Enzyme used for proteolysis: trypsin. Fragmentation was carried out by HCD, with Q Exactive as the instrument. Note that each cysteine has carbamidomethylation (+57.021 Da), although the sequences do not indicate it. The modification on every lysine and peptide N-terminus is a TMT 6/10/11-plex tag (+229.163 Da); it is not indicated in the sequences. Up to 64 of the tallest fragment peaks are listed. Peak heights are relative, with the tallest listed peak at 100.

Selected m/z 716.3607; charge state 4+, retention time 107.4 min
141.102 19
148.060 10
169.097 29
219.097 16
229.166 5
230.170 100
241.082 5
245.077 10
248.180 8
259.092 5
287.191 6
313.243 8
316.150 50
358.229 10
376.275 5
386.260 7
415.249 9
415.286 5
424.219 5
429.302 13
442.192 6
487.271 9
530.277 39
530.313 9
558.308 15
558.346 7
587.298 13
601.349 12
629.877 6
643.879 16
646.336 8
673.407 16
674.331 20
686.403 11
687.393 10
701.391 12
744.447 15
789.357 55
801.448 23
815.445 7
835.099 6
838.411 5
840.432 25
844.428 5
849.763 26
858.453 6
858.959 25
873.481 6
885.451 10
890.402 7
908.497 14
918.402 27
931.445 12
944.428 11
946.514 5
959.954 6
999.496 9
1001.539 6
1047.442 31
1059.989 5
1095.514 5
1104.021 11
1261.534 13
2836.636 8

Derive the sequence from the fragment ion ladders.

For the precursor at m/z 716.3607 in charge state 4+, the neutral mass is 2861.414 Da.

Reading from the C-terminal end, the y series starts at water plus a proton (19.018):
y1 148.060: +129.042 = E
y2 219.097: +71.037 = A
y3 316.150: +97.053 = P
y4 673.407: +357.257 = K(+229.16)
y5 744.447: +71.040 = A
y6 873.481: +129.034 = E
y 1001.539: +128.058 = maybe Q, or A + G; order not shown
From the final y ion to the full peptide (MH+): 1860.88 = an unread stretch

b series (read from the N-terminus; start 1.007, a proton):
b1 287.191: +286.184 = G with the terminal +229.16
b2 358.229: +71.038 = A
b3 415.249: +57.020 = G
b4 530.277: +115.028 = D
b5 587.298: +57.021 = G
b6 674.331: +87.033 = S
b7 789.357: +115.026 = D
b8 918.402: +129.045 = E
b9 1047.442: +129.040 = E
b11 1261.534: +214.092 = maybe D + V; order not shown

The complement of y 1001.539 lies 600.36 from b 1261.534: an unread stretch

Partial sequence: GAGDGSDEE<gap 214.092><gap 600.36><gap 128.058>EAKPAE.

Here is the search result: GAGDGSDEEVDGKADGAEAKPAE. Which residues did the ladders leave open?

VD weighs 214.095, for the gap of 214.092.
GK[+229.1629]AD weighs 600.343, for the gap of 600.36.
GA weighs 128.059, for the gap of 128.058.
Its calculated mass is 2861.414 Da, and the precursor gives 2861.414.

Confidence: 0.99
Matched peaks: 148.060 = y1 +E | 219.097 = y2 +A | 316.150 = y3 +P | 673.407 = y4 +K | 744.447 = y5 +A | 873.481 = y6 +E | 1001.539 = y8 +GA | 801.448 = y12++ | 858.959 = y13++ +D | 908.497 = y14++ +V | 287.191 = b1 +G | 358.229 = b2 +A | 415.249 = b3 +G | 530.277 = b4 +D | 587.298 = b5 +G | 674.331 = b6 +S | 789.357 = b7 +D | 918.402 = b8 +E | 1047.442 = b9 +E | 1261.534 = b11 +VD | 838.411 = b13++ +GK | 931.445 = b15++ +AD | 959.954 = b16++ +G | 1059.989 = b18++ +AE | 1095.514 = b19++ +A | 849.763 = b20+++ +K | 646.336 = a6 | 890.402 = a8 | 141.102 = PA-CO internal | 169.097 = PA internal | 241.082 = EE-H2O internal | 245.077 = DE internal | 259.092 = EE internal | 415.286 = GK internal | 429.302 = KA internal | 530.313 = DGK internal | 558.346 = EAK internal | 601.349 = DGKA internal | 230.170 = tag ion